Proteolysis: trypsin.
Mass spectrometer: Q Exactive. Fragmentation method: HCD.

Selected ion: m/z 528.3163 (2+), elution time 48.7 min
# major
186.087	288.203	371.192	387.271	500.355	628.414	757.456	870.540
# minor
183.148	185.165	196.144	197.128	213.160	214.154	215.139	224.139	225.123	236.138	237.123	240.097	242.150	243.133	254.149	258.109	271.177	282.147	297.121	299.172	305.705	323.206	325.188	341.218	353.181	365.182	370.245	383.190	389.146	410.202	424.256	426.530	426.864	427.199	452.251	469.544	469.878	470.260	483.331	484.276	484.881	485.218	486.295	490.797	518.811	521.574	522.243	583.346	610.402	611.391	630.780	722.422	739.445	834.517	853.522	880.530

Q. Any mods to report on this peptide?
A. No.

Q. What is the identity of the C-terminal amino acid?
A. Residue: arginine (R).

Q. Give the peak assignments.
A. 185.165 -> internal-LV-CO | 186.087 -> b2 | 213.160 -> internal-LV | 214.154 -> internal-QI-CO | 215.139 -> internal-IE-CO | 225.123 -> internal-IE-H2O | 240.097 -> internal-EQ-H2O | 242.150 -> internal-QI | 243.133 -> internal-IE | 258.109 -> internal-EQ | 271.177 -> a3 | 282.147 -> b3-NH3 | 288.203 -> y2 | 299.172 -> b3 | 341.218 -> internal-QLV | 353.181 -> internal-QIE-H2O | 370.245 -> y3-NH3 | 371.192 -> internal-QIE | 387.271 -> y3 | 410.202 -> b4-H2O | 470.260 -> internal-EQLV | 483.331 -> y4-NH3 | 484.276 -> internal-IEQL | 490.797 -> y8-H2O++ | 500.355 -> y4 | 611.391 -> y5-NH3 | 628.414 -> y5 | 739.445 -> y6-H2O | 757.456 -> y6 | 870.540 -> y7

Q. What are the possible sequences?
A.
* GQIEQLVLR	firm

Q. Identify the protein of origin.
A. Inactive rhomboid protein 2 (RHBDF2, Q6PJF5), residues 481 to 489.